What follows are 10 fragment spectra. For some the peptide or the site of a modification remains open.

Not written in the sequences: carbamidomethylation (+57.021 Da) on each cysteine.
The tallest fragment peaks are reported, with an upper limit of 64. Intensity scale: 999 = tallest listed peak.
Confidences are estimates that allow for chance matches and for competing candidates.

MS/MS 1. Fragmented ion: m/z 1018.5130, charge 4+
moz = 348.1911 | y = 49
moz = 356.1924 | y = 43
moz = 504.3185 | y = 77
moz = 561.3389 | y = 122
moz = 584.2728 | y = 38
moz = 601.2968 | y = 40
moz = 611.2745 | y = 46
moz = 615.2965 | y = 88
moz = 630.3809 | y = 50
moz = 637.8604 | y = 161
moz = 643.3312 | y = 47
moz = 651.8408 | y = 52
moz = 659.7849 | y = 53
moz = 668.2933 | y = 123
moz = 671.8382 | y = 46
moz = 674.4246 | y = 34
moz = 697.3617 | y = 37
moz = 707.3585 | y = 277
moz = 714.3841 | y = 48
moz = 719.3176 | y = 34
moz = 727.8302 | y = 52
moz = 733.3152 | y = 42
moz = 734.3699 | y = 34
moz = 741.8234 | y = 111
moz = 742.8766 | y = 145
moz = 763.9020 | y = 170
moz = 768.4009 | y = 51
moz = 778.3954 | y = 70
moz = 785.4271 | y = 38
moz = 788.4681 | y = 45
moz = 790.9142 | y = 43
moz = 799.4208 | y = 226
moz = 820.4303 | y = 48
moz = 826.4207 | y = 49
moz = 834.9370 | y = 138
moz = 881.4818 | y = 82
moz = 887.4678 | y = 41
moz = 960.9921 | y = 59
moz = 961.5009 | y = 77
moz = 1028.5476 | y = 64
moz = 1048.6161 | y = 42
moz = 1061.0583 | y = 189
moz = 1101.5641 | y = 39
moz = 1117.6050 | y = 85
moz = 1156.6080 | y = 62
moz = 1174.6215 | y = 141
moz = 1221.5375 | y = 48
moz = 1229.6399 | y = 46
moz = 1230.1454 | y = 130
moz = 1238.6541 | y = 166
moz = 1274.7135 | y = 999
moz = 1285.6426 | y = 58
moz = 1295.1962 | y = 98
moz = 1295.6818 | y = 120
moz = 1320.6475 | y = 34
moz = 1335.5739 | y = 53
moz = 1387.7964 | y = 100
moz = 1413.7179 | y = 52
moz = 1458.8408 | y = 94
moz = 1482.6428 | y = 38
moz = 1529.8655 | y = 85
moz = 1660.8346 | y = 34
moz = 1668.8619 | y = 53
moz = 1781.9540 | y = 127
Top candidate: no confident match
Observed mass: 4070.023 Da

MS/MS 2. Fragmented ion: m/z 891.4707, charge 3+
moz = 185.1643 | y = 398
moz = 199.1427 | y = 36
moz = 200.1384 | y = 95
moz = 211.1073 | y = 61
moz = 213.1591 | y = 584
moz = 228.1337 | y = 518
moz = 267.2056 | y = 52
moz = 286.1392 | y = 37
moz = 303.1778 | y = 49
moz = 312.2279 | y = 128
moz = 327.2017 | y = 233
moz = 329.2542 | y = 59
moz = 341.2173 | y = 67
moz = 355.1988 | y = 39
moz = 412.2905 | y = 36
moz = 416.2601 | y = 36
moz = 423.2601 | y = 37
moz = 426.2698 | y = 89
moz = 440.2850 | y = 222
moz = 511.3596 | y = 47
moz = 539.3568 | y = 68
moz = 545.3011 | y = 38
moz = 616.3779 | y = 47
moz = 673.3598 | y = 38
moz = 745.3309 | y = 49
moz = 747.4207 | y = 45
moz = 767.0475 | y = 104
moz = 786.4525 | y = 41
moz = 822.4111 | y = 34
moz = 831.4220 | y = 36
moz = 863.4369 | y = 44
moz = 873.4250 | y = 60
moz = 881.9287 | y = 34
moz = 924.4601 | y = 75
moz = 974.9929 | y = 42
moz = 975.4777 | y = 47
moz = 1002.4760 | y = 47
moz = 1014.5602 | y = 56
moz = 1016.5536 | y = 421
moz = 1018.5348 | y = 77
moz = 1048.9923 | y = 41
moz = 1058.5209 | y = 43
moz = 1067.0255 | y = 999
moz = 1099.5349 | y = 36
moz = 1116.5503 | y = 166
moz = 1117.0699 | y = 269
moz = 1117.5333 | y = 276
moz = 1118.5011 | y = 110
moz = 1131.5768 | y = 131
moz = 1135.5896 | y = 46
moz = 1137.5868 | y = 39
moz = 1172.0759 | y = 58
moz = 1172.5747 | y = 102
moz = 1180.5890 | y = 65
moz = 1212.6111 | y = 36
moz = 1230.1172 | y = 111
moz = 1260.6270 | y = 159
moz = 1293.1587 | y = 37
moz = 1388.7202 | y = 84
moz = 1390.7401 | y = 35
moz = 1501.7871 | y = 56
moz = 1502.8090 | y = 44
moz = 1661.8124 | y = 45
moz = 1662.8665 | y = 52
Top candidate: IVVQVPSTWCLKEDPATMSLLQR picked at isotope +1 (confidence 99%)
Molecular formula: C118H195N31O35S2; Monoisotopic mass: 2670.3873 Da; Observed mass: 2671.390 Da (M+1 peak); Order not shown by the fragments: I1-V2, P6-S7, P15-T17, S19-L20, Q22-R23
Explained peaks:
303.1778  y2
416.2601  y3
616.3779  y5
747.4207  y6
1016.5536  y9
1131.5768  y10
1260.6270  y11
1388.7202  y12
1501.7871  y13
1661.8124  y14
831.4220  y14^2
924.4601  y15^2
974.9929  y16^2
1067.0255  y18^2
1116.5503  y19^2
1180.5890  y20^2
1230.1172  y21^2
213.1591  b2
312.2279  b3
440.2850  b4
539.3568  b5
822.4111  y14-H2O^2
1058.5209  y18-NH3^2
1172.0759  y20-NH3^2
423.2601  b4-NH3
185.1643  a2
412.2905  a4
511.3596  a5
199.1427  int. VV
200.1384  int. VQ-CO
228.1337  int. VQ
286.1392  int. PST
327.2017  int. VVQ
426.2698  int. VVQV
745.3309  int. PSTWCL
1117.0699  y19^2 M+1
1172.5747  y20-NH3^2 M+1
1502.8090  y13 M+1

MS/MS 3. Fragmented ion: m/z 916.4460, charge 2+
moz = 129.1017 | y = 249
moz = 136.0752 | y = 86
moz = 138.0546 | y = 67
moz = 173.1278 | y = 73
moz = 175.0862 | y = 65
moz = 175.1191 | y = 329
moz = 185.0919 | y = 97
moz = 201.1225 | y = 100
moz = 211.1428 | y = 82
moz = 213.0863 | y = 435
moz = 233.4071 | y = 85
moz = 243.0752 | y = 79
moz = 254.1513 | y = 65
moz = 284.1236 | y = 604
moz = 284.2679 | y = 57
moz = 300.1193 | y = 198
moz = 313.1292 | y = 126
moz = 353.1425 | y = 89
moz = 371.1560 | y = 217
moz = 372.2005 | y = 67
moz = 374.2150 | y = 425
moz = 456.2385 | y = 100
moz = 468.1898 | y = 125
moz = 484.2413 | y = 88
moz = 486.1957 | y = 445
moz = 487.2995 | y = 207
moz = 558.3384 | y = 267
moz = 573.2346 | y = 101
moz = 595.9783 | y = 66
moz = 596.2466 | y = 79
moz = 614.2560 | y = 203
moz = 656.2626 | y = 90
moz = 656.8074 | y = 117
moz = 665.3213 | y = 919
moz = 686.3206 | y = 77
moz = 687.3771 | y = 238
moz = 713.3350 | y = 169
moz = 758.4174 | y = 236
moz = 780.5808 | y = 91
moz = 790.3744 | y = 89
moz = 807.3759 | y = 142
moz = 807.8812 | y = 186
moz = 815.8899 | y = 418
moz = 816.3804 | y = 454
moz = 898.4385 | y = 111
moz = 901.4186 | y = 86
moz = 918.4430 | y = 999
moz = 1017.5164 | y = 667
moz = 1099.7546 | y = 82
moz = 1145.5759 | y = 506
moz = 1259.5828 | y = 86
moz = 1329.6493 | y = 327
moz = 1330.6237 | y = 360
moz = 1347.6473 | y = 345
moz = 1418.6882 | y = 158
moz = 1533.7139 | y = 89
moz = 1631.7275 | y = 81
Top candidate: not identified
Observed mass: 1830.877 Da

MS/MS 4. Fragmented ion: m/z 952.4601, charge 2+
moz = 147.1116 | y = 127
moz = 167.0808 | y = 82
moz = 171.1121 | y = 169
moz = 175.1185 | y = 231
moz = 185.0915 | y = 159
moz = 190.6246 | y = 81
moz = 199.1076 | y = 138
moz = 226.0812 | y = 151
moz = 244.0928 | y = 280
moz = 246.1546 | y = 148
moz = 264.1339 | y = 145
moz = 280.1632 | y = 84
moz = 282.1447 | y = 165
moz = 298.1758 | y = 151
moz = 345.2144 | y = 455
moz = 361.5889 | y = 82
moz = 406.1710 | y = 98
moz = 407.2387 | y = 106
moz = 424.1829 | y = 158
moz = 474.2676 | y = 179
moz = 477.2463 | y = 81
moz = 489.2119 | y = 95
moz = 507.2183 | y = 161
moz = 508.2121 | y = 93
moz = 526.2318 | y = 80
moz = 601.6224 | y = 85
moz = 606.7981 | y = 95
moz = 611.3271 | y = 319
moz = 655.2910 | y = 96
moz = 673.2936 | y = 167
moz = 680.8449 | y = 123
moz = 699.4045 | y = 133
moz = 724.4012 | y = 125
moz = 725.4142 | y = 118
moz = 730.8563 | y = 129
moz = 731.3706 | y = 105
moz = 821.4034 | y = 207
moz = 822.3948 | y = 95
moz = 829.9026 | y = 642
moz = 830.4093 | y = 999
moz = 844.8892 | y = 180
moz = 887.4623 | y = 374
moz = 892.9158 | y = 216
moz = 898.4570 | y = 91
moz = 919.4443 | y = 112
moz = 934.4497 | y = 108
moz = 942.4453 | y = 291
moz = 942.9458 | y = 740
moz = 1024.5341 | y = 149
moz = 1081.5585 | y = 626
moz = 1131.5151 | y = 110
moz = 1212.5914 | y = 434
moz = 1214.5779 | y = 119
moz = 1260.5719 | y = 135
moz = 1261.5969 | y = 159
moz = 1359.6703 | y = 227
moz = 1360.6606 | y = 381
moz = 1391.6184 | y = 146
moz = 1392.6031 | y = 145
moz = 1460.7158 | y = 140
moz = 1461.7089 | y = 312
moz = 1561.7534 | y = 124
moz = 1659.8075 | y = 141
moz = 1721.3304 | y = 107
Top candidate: unassigned
Observed mass: 1902.906 Da

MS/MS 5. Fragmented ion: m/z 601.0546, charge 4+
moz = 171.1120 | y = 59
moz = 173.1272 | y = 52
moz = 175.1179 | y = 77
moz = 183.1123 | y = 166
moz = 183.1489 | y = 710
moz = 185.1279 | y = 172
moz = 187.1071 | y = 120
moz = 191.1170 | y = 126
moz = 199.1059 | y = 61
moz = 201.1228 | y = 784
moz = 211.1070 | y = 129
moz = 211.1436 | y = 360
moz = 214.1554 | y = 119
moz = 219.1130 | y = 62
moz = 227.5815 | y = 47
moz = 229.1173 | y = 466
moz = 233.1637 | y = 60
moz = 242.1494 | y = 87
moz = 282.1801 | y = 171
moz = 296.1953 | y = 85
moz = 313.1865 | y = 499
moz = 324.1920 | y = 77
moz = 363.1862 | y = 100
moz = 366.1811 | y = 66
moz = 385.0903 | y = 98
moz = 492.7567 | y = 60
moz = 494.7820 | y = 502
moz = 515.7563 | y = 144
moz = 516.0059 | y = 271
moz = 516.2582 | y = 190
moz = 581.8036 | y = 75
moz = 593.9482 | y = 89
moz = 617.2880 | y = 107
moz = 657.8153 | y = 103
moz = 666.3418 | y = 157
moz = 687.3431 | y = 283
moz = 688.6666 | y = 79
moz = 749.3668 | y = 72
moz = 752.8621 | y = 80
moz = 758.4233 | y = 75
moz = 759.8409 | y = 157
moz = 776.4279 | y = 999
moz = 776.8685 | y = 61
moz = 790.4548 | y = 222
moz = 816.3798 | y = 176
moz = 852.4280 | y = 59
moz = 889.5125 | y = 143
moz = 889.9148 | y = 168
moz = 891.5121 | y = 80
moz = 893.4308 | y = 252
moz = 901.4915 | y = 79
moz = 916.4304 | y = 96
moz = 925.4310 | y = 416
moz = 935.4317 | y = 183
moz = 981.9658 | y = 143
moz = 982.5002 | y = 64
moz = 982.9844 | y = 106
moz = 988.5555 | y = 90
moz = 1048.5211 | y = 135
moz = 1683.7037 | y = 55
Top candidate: EVLPLAFLGM(+15.99)HEIADEEKSEK (confidence 99%)
Molecular formula: C106H169N25O36S; Monoisotopic mass: 2400.1883 Da; Error: +0.4 ppm; Observed mass: 2400.189 Da; Order not shown by the fragments: E1-V2, G9-M10, H11-E12, A14-D15, E16-K18, S19-K21
Explained peaks:
363.1862  y3
749.3668  y6
935.4317  y8
1048.5211  y9
657.8153  y11^2
759.8409  y13^2
816.3798  y14^2
889.9148  y15^2
925.4310  y16^2
617.2880  y16^3
981.9658  y17^2
687.3431  y18^3
229.1173  b2
366.1811  y6-H2O^2
515.7563  y9-H2O^2
893.4308  y16-CH4SO^2
916.4304  y16-H2O^2
211.1070  b2-H2O
324.1920  b3-H2O
201.1228  a2
282.1801  int. PLA

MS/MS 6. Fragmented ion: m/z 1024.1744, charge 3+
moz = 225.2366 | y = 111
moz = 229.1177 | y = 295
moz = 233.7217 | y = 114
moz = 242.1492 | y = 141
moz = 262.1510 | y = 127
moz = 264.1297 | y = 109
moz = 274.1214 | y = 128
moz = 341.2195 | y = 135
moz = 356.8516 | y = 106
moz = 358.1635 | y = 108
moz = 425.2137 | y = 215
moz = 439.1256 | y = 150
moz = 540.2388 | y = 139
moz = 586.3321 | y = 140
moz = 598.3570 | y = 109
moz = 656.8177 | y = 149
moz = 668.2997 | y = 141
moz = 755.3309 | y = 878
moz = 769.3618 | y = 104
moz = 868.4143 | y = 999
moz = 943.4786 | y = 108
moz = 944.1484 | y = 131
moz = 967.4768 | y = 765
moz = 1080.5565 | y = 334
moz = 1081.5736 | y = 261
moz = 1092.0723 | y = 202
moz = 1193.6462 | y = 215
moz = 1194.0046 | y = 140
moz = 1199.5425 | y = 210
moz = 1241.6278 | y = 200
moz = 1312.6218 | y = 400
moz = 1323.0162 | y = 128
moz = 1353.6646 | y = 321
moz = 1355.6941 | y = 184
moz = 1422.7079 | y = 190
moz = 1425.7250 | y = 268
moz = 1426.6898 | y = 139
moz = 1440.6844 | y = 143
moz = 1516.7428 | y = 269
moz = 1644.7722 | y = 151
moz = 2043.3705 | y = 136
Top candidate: IKQDIYCYDLIQYCLLVLSQDYSR picked at isotope +1 (confidence 99%)
Molecular formula: C138H213N33O42S2; Monoisotopic mass: 3068.4987 Da; Observed mass: 3069.501 Da (M+1 peak); Order not shown by the fragments: I1-I5, Y6-D9, S23-R24
Explained peaks:
262.1510  y2
425.2137  y3
540.2388  y4
668.2997  y5
755.3309  y6
868.4143  y7
967.4768  y8
1080.5565  y9
1193.6462  y10
1353.6646  y11
1516.7428  y12
1644.7722  y13
598.3570  b5
1199.5425  b9
1312.6218  b10
656.8177  b10^2
1425.7250  b11
229.1177  int. DI
242.1492  int. IQ
274.1214  int. CL
439.1256  int. CYD
1081.5736  y9 M+1

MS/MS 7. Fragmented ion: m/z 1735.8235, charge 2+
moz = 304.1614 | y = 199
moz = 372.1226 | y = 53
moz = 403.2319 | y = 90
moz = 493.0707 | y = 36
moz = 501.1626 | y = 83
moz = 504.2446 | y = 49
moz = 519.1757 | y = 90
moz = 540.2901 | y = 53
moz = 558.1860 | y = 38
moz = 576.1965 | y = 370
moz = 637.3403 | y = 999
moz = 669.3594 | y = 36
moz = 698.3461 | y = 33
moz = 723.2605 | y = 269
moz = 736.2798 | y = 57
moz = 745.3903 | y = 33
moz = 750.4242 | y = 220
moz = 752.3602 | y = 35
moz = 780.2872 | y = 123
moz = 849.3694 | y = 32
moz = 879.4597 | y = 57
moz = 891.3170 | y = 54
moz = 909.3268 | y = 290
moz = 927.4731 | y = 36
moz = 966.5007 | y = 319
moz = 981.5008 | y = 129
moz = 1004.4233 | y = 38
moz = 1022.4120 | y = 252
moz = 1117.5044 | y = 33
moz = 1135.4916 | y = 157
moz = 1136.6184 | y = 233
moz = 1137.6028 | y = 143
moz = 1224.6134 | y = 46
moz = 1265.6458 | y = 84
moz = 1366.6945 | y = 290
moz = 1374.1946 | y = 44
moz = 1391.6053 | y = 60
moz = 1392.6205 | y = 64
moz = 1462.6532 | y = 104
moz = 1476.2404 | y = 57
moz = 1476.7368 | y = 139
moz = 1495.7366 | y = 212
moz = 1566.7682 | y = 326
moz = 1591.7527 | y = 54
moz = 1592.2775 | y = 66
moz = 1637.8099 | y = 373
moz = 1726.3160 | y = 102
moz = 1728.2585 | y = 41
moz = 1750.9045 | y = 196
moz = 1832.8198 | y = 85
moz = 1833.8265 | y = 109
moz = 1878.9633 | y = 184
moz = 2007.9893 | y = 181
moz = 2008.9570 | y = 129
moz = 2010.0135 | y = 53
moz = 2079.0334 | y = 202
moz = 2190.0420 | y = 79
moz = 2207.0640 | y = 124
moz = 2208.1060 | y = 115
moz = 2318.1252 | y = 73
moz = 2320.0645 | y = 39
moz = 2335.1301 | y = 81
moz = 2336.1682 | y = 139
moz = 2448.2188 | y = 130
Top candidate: (+42.01)-MDTEGFGELLQQAEQLAAETEGISELPHVER picked at isotope +1 (confidence 99%)
Molecular formula: C148H233N39O55S; Monoisotopic mass: 3468.6355 Da; Observed mass: 3469.632 Da (M+1 peak); Order not shown by the fragments: M1-E4, G22-I23, E30-R31
Explained peaks:
304.1614  y2
403.2319  y3
540.2901  y4
637.3403  y5
750.4242  y6
879.4597  y7
966.5007  y8
1136.6184  y10
1265.6458  y11
1366.6945  y12
1495.7366  y13
1566.7682  y14
1637.8099  y15
1750.9045  y16
1878.9633  y17
2007.9893  y18
2079.0334  y19
2207.0640  y20
2335.1301  y21
2448.2188  y22
1224.6134  y22^2
1374.1946  y25^2
1476.2404  y27^2
519.1757  b4
576.1965  b5
723.2605  b6
780.2872  b7
909.3268  b8
1022.4120  b9
1135.4916  b10
1391.6053  b12
1462.6532  b13
1832.8198  b16
2190.0420  y20-NH3
2318.1252  y21-NH3
372.1226  b3-H2O
501.1626  b4-H2O
558.1860  b5-H2O
891.3170  b8-H2O
1117.5044  b10-H2O
1726.3160  parent-H2O^2
1137.6028  y10 M+1
1392.6205  b12 M+1
1476.7368  y27^2 M+1
1833.8265  b16 M+1
2336.1682  y21 M+1

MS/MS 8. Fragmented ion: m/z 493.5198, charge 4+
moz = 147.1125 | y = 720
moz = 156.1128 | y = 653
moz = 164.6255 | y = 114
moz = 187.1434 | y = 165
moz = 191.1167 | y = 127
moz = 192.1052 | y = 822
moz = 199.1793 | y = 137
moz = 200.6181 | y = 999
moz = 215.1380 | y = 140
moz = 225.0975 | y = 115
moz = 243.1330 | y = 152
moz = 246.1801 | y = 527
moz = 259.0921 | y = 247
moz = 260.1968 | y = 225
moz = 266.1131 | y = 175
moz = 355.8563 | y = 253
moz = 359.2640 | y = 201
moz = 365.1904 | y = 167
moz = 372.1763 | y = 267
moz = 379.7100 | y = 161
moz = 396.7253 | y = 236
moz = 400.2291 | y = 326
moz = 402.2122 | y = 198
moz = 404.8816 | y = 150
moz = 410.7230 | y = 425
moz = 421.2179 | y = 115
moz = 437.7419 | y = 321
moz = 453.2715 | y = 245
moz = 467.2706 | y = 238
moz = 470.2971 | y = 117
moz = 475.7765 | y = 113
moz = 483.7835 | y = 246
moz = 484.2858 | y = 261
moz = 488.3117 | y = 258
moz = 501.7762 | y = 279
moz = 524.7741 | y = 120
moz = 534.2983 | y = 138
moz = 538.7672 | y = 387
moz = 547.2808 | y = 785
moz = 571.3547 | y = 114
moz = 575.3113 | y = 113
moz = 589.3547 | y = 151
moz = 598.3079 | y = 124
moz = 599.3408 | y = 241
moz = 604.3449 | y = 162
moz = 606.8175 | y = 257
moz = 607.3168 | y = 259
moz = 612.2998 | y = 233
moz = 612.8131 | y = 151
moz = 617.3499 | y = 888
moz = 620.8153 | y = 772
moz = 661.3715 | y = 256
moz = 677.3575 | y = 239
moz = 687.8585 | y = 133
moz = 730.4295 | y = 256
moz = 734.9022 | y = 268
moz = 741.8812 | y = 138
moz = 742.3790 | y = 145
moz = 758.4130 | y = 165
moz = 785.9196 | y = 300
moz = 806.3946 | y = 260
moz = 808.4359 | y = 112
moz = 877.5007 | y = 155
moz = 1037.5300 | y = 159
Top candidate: KRDPVSHICFIEEIVK picked at isotope +1 (confidence 99%)
Molecular formula: C88H144N24O25S; Monoisotopic mass: 1969.0455 Da; Observed mass: 1970.050 Da (M+1 peak); Order not shown by the fragments: K1-D3, P4-V5, S6-H7
Explained peaks:
147.1125  y1
246.1801  y2
359.2640  y3
488.3117  y4
617.3499  y5
730.4295  y6
877.5007  y7
1037.5300  y8
687.8585  y11^2
785.9196  y13^2
400.2291  b3
200.6181  b3^2
410.7230  b7^2
467.2706  b8^2
547.2808  b9^2
365.1904  b9^3
620.8153  b10^2
677.3575  b11^2
741.8812  b12^2
806.3946  b13^2
470.2971  y4-H2O
599.3408  y5-H2O
192.1052  b3-NH3^2
402.2122  b7-NH3^2
538.7672  b9-NH3^2
612.2998  b10-NH3^2
215.1380  int. IE-CO
225.0975  int. SH
243.1330  int. IE
259.0921  int. EE
372.1763  int. IEE
421.2179  int. PVSH
534.2983  int. PVSHI
742.3790  b12^2 M+1

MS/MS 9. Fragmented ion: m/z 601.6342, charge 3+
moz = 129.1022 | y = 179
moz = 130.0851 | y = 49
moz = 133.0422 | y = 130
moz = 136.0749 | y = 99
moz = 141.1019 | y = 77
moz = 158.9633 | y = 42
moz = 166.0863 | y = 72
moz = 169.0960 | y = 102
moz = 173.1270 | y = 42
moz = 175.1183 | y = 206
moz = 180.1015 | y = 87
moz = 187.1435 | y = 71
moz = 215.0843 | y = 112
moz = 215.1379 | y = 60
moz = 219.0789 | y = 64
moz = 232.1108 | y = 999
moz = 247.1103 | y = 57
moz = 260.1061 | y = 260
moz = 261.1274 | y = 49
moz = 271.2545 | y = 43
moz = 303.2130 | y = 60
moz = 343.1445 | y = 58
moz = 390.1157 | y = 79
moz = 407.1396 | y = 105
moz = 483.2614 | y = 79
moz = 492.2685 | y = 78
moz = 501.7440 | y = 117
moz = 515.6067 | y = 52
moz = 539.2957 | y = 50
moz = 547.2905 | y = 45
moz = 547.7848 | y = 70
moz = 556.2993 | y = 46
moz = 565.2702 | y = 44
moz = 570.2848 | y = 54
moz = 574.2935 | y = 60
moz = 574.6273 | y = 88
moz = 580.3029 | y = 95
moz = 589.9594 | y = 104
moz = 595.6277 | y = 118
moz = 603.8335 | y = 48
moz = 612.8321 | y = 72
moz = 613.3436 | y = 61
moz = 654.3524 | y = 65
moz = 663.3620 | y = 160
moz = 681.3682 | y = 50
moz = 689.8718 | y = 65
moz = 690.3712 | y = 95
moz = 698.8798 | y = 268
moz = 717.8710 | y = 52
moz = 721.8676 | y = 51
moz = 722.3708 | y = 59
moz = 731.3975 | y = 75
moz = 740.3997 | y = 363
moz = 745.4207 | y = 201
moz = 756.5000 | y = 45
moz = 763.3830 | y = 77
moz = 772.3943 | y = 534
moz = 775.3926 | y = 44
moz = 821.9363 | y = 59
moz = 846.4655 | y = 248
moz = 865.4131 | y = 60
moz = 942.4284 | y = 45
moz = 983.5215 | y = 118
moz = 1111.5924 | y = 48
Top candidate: CVM(+15.99)ATLQHTAEEIKR (confidence 99%)
Molecular formula: C74H127N23O25S2; Monoisotopic mass: 1801.8815 Da; Error: -0.4 ppm; Observed mass: 1801.881 Da; Order not shown by the fragments: E11-I13
Explained peaks:
175.1183  y1
303.2130  y2
745.4207  y6
846.4655  y7
983.5215  y8
492.2685  y8^2
1111.5924  y9
556.2993  y9^2
612.8321  y10^2
663.3620  y11^2
698.8798  y12^2
772.3943  y13^2
821.9363  y14^2
260.1061  b2
407.1396  b3
565.2702  b10^2
483.2614  y8-H2O^2
547.2905  y9-H2O^2
547.7848  y9-NH3^2
603.8335  y10-H2O^2
654.3524  y11-H2O^2
689.8718  y12-H2O^2
690.3712  y12-NH3^2
740.3997  y13-CH4SO^2
763.3830  y13-H2O^2
343.1445  b3-CH4SO
133.0422  a1
232.1108  a2
580.3029  parent-CH4SO^3
595.6277  parent-H2O^3
187.1435  int. TL-CO
215.1379  int. TL
219.0789  int. M(+15.99)A
247.1103  int. VM(+15.99)
613.3436  y10^2 M+1

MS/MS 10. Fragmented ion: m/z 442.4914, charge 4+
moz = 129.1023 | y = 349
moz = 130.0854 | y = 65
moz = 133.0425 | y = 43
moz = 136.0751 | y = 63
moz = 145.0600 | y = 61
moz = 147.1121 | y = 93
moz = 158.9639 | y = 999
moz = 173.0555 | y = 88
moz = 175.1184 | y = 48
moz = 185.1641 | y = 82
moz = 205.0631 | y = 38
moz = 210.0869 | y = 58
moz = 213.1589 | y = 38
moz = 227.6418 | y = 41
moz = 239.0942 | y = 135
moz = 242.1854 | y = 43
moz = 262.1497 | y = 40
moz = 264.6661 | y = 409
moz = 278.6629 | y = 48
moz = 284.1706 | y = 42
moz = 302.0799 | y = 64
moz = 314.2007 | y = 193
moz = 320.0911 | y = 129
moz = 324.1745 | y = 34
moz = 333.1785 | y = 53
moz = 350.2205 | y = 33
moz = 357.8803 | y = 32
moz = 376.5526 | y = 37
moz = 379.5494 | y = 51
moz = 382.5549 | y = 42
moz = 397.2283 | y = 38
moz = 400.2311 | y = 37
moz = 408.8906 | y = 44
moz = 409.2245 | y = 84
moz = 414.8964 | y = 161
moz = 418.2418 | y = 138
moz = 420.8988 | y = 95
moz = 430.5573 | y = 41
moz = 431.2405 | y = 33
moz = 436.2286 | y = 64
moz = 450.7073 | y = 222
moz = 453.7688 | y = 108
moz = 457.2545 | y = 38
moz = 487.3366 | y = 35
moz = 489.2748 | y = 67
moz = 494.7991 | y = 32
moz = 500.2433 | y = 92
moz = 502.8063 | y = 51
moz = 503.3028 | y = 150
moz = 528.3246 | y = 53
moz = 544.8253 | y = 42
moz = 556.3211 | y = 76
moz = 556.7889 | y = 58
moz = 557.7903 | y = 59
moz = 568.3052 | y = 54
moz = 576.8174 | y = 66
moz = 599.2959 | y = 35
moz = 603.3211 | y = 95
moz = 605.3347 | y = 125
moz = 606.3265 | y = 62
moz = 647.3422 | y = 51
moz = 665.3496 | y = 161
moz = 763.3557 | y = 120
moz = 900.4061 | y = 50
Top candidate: RKDGVVLVHCNAGVSR (confidence 99%)
Molecular formula: C73H127N27O22S; Monoisotopic mass: 1765.9370 Da; Error: -0.3 ppm; Observed mass: 1765.936 Da; Order not shown by the fragments: R1-D3, G13-V14
Explained peaks:
175.1184  y1
262.1497  y2
418.2418  y4
489.2748  y5
603.3211  y6
763.3557  y7
900.4061  y8
450.7073  y8^2
500.2433  y9^2
556.7889  y10^2
606.3265  y11^2
400.2311  b3
457.2545  b4
556.3211  b5
278.6629  b5^2
502.8063  b9^2
647.3422  y12-NH3^2
528.3246  a5
350.2205  int. LVH
133.0425  imm C(cam)

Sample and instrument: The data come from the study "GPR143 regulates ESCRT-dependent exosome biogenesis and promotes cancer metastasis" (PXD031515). Sample source (organism): Homo sapiens. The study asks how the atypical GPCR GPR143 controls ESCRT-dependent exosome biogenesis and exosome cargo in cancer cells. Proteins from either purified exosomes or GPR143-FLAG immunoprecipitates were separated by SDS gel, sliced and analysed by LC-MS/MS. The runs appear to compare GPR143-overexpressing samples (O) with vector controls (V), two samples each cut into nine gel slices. Measurements were performed with Q Exactive as the instrument.